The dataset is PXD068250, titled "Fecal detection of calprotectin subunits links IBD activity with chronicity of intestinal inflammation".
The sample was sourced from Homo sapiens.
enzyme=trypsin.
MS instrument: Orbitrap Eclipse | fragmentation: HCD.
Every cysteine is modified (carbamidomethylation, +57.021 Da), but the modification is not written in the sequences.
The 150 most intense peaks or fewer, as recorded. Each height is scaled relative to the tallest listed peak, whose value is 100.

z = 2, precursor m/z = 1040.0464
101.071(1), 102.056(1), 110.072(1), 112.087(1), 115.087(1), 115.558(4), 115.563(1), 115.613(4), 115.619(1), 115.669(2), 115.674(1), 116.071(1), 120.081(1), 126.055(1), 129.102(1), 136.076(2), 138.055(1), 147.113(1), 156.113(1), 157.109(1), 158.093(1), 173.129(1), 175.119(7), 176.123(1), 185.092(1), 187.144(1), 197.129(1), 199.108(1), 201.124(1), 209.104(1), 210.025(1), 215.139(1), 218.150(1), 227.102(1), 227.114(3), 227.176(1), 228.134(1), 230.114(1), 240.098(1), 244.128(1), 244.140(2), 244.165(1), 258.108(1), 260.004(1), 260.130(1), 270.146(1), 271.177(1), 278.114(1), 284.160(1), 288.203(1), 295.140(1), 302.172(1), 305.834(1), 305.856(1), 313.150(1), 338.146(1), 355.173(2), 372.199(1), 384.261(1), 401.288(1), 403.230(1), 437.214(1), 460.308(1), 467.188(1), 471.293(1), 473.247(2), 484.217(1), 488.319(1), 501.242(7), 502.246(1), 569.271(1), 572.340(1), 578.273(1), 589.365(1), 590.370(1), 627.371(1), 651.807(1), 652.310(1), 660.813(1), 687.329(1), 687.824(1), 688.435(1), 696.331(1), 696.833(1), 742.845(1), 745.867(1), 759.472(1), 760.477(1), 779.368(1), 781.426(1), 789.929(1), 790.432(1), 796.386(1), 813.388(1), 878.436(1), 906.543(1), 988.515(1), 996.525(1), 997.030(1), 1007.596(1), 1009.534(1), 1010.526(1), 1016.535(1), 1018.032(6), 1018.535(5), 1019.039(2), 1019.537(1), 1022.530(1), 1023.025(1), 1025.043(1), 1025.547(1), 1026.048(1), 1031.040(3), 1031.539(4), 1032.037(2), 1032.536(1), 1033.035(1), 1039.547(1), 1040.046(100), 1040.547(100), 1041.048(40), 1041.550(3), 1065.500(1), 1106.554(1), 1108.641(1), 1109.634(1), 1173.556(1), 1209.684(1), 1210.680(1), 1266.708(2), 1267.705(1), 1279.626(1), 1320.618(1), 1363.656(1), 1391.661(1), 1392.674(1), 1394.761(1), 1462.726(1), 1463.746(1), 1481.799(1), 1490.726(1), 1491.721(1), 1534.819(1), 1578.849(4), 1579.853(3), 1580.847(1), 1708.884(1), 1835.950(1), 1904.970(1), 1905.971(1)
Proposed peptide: SRQEPSQGTTTFAVTSILR (99%)
Mods: none
Theoretical neutral mass: 2078.0756 Da
Mass error: +1.3 ppm
Cleavages seen: 18 of 18
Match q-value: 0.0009
Protein match: Immunoglobulin heavy constant alpha 1 (IGHA1, P01876)
Species: Homo sapiens
Measured neutral mass: 2078.078 Da
Peptide ends: one end was not made by the enzyme
Order not fixed by the main ion series: none
Fragment matches:
  101.071 Imm-Q
  102.056 Imm-E
  112.087 Imm-R-NH3
  120.081 Imm-F
  157.109 y1-H2O
  158.093 y1-NH3
  173.129 int. VT-CO
  175.119 y1
  176.123 y1+i
  185.092 int. PS
  199.108 int. EP-CO
  201.124 int. VT
  227.102 int. EP
  227.114 b2-NH3
  227.176 int. IL
  230.114 int. QE-CO
  240.098 int. QE-H2O
  244.140 b2
  258.108 int. QE
  271.177 y2-NH3
  284.160 int. TSI-H2O
  288.203 y2
  295.140 int. PSQ-H2O
  302.172 int. TSI
  313.150 int. PSQ
  355.173 b3-NH3
  372.199 b3
  384.261 y3-NH3
  401.288 y3
  471.293 y4-NH3
  473.247 a4
  484.217 b4-NH3
  488.319 y4
  501.242 b4
  502.246 b4+i
  572.340 y5-NH3
  578.273 b11-H2O(2+)
  589.365 y5
  590.370 y5+i
  651.807 b12-H2O(2+)
  652.310 b12-H2O(2+)+i
  660.813 b12(2+)
  687.329 b13-H2O(2+)
  687.824 b13-NH3(2+)
  688.435 y6
  696.331 b13(2+)
  696.833 b13(2+)+i
  745.867 b14(2+)
  759.472 y7
  760.477 y7+i
  789.929 y15(2+)
  790.432 y15(2+)+i
  796.386 b15(2+)
  813.388 b7
  906.543 y8
  996.525 y18(2+)
  997.030 y18(2+)+i
  1007.596 y9
  1031.040 prec-H2O(2+)
  1031.539 prec-H2O(2+)+i
  1032.037 prec-H2O(2+)+2i
  1032.536 prec-H2O(2+)+3i
  1040.046 prec(2+)
  1040.547 prec(2+)+i
  1041.048 prec(2+)+2i
  1041.550 prec(2+)+3i
  1108.641 y10
  1173.556 b11
  1209.684 y11
  1210.680 y11+i
  1266.708 y12
  1267.705 y12+i
  1320.618 b12
  1363.656 a13
  1391.661 b13
  1392.674 b13+i
  1394.761 y13
  1462.726 a14
  1481.799 y14
  1490.726 b14
  1491.721 b14+i
  1578.849 y15
  1579.853 y15+i
  1580.847 y15+2i
  1835.950 y17
  1904.970 b18
  1905.971 b18+i